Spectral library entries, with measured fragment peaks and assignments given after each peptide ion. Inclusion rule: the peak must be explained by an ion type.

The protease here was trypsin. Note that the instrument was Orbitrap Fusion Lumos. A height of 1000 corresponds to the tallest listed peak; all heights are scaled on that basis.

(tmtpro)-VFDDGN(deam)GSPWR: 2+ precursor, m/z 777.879
#1 (305.216 134) tag ion
#2 (404.282 227) b(1)
#3 (441.224 208) y(3)-NH3
#4 (458.248 113) y(3)
#5 (602.303 1000) y(5)
#6 (666.377 86) b(3)
#7 (699.319 155) y(6)-H2O
#8 (774.354 393) y(7)
#9 (781.401 119) b(4)
#10 (889.382 208) y(8)
#11 (953.455 189) b(6)
#12 (1151.472 110) y(10)
Confidence in the match: very high, 98%

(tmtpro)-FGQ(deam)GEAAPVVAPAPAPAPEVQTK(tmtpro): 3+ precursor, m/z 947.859
#1 (240.133 150) int. AAP
#2 (337.186 222) int. APAP
#3 (451.318 308) y(1)
#4 (552.365 174) y(2)
#5 (587.340 279) y(8)^2+
#6 (755.431 155) y(12)^2+
#7 (824.411 195) b(5)
#8 (895.451 258) b(6)
#9 (966.481 1000) b(7)
#10 (1005.593 220) y(6)
#11 (1162.611 155) b(9)
#12 (1173.678 150) y(8)
#13 (1261.674 182) b(10)
#14 (1341.767 234) y(10)
Confidence in the match: high, 90%

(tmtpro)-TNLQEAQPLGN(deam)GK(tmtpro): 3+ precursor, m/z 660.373
#1 (183.149 281) int. PL-CO
#2 (200.103 64) int. AQ
#3 (211.144 97) int. PL
#4 (258.108 130) int. QE
#5 (268.165 66) int. PLG
#6 (305.214 51) tag ion
#7 (311.134 56) int. QEA-H2O
#8 (329.145 48) int. QEA
#9 (383.192 69) int. PLGN(deam)
#10 (406.262 109) b(1)
#11 (451.319 138) y(1)
#12 (508.341 607) y(2)
#13 (520.304 774) b(2)
#14 (605.395 138) a(3)
#15 (623.368 327) y(3)
#16 (633.388 644) b(3)
#17 (662.381 52) y(4)-H2O
#18 (680.389 1000) y(4)
#19 (761.447 479) b(4)
#20 (793.473 203) y(5)
#21 (890.519 657) y(6)
#22 (961.526 344) b(6)
#23 (1061.588 70) a(7)
#24 (1089.585 308) b(7)
Confidence in the match: very high, 99%

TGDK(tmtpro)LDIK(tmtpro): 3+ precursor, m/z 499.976
#1 (159.076 179) b(2)
#2 (201.123 65) int. LD-CO
#3 (229.117 56) int. LD
#4 (256.092 74) b(3)-H2O
#5 (274.103 313) b(3)
#6 (305.214 360) tag ion
#7 (353.706 146) b(4)^2+
#8 (451.320 1000) y(1)
#9 (458.757 50) b(6)-H2O^2+
#10 (467.761 38) b(6)^2+
#11 (546.394 43) y(2)-H2O
#12 (548.336 200) int. DK(tmtpro)
#13 (564.404 598) y(2)
#14 (605.357 353) int. GDK(tmtpro)
#15 (612.912 38) y(5)^2+
#16 (661.423 140) y(3)-H2O
#17 (670.428 46) y(6)^2+
#18 (678.410 62) a(4)
#19 (679.431 558) y(3)
#20 (688.395 47) b(4)-H2O
#21 (706.405 224) b(4)
#22 (776.447 100) int. DK(tmtpro)LD
#23 (792.515 106) y(4)
#24 (934.518 64) b(6)
Confidence in the match: very high, 99%

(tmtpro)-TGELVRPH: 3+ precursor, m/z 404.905
#1 (110.071 311) immonium H
#2 (156.077 220) y(1)
#3 (235.119 133) y(2)-H2O
#4 (253.130 242) y(2)
#5 (254.162 83) int. RP
#6 (254.653 102) y(4)^2+
#7 (256.177 95) int. VR
#8 (305.214 554) tag ion
#9 (311.196 78) y(5)^2+
#10 (369.261 132) int. LVR
#11 (392.204 82) y(3)-NH3
#12 (409.231 344) y(3)
#13 (445.276 70) b(2)-H2O
#14 (463.283 711) b(2)
#15 (480.794 116) b(6)^2+
#16 (508.299 984) y(4)
#17 (564.330 294) a(3)
#18 (592.326 1000) b(3)
#19 (621.382 511) y(5)
#20 (705.410 125) b(4)
#21 (807.447 256) y(7)
Confidence in the match: very high, 99%

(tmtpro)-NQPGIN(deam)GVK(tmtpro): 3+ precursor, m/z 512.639
#1 (155.082 89) int. PG
#2 (226.119 47) int. QP
#3 (305.216 64) tag ion
#4 (383.193 60) int. PGIN(deam)
#5 (419.258 334) b(1)
#6 (451.320 850) y(1)
#7 (519.321 144) a(2)
#8 (530.290 83) b(2)-NH3
#9 (547.316 1000) b(2)
#10 (550.389 193) y(2)
#11 (607.408 263) y(3)
#12 (673.398 76) a(4)
#13 (684.363 103) b(4)-NH3
#14 (701.390 586) b(4)
#15 (705.406 31) y(4)-NH3
#16 (722.437 594) y(4)
#17 (786.481 42) a(5)
#18 (814.478 84) b(5)
#19 (835.519 49) y(5)
#20 (892.542 48) y(6)
Confidence in the match: very high, 99%